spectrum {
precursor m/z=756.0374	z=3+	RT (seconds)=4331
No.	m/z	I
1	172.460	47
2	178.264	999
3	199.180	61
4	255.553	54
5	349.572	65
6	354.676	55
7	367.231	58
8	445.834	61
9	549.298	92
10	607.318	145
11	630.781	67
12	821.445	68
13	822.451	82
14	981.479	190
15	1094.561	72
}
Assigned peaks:
y_5	607.32
y_7	821.45
y_8	981.48
y_9	1094.56
Likeliest peptide: EATSVLEENQALC[+57.0215]TITSFPR [0.60]
Neutral mass: 2265.090 Da

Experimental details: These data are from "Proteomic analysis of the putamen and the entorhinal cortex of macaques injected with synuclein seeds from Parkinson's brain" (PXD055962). Sample conditions: organism: Papio (baboon). Enzyme used for proteolysis: trypsin. Acquisition details: instrument Orbitrap Fusion Lumos, fragmentation HCD.